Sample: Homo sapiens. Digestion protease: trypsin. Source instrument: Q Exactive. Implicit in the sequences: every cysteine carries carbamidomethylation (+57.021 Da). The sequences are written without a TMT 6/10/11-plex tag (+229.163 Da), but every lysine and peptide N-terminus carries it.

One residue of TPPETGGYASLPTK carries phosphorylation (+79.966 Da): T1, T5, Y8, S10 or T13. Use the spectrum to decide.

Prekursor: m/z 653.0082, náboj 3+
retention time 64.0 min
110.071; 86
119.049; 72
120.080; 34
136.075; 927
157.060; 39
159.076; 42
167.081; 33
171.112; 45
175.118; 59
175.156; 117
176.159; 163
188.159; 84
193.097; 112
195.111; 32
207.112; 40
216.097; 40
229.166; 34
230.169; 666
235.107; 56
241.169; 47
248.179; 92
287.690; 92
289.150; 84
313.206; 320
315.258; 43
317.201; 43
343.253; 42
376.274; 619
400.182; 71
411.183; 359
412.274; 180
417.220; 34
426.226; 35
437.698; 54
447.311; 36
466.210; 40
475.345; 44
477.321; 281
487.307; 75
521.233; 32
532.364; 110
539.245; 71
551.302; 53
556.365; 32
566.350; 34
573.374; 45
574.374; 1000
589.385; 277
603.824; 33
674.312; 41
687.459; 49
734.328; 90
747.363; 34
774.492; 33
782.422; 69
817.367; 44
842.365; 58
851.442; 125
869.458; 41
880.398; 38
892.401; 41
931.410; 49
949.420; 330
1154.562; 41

b1 at 411.183 and b4 at 734.328 can be matched with the modification on T1, but not with it on T5. T1, not Y8, is consistent with b1 at 411.183, b4 at 734.328 and b7 at 949.420. A modification at T1 accounts for b1 at 411.183, b4 at 734.328 and b7 at 949.420, whereas one at S10 does not. The site turns out to be T1: T(ph)PPETGGYASLPTK.

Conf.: secure
Interpreted peaks: y1 +K 376.274; y2 +T 477.321; y3 +P 574.374; y3^2+ 287.690; y4 +L 687.459; y5 +S 774.492; b1 +T(ph) 411.183; b4 +PPE 734.328; b6 +TG 892.401; b7 +G 949.420; y3-18 556.365; y10-17^2+ 603.824; b5-18 817.367; b7-98 851.442; b7-18 931.410; int. TG 159.076; int. PP 195.111; int. YA-28 207.112; int. TGG 216.097; int. YA 235.107; int. PPETGG 539.245; Imm-Y 136.075; cleaved tag 230.169